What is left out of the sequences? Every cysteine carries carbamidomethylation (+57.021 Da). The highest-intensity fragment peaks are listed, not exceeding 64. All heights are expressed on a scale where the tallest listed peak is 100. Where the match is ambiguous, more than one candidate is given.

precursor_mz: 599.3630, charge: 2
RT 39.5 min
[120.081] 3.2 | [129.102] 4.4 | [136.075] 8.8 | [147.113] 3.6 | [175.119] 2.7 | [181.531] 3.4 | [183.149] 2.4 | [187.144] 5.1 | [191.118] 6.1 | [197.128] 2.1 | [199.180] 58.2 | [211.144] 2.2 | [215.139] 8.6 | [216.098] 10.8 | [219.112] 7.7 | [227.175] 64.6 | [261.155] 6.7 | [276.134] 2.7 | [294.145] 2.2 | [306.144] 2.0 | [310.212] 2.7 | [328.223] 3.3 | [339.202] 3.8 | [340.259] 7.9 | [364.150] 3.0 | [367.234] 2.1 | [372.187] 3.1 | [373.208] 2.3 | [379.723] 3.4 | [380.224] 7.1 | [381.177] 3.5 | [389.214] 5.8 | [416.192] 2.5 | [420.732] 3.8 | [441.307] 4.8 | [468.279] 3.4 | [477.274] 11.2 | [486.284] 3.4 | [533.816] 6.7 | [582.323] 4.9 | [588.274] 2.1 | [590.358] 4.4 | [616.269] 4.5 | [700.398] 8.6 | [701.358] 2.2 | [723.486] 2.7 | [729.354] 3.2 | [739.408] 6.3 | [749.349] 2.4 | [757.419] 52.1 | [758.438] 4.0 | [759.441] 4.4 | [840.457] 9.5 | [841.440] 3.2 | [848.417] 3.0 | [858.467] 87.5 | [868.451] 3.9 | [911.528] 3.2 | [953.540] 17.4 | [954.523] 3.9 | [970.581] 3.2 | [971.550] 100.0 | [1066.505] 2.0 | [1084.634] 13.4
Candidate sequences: {"ILLTGTPLQNK": "50%", "LLLTGTPLQNK": "50%"}
Observed mass: 1196.711 Da
Ions assigned for the first candidate:
y1-H2O	129.10
y1	147.11
internal PL-CO	183.15
internal LT-CO	187.14
internal LT-H2O	197.13
a2	199.18
internal PL	211.14
internal LT	215.14
b2	227.18
y2	261.16
internal LLT-H2O	310.21
internal LLT	328.22
internal PLQ	339.20
b3	340.26
y3-NH3	372.19
internal LTGT	373.21
y3	389.21
y8-H2O^2+	420.73
b4	441.31
y9-H2O^2+	477.27
y9^2+	486.28
y10-H2O^2+	533.82
y5-NH3	582.32
p-H2O^2+	590.36
y6	700.40
y7-H2O	739.41
y7	757.42
y8-H2O	840.46
y8-NH3	841.44
y8	858.47
y9-H2O	953.54
y9-NH3	954.52
y9	971.55
y10	1084.63

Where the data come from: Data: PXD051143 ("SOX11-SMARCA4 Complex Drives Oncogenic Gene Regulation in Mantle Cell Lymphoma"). The origin of the sample is Homo sapiens. Proteins were subjected to digestion with trypsin. Tandem mass spectra were obtained on Orbitrap Fusion Lumos by means of HCD fragmentation.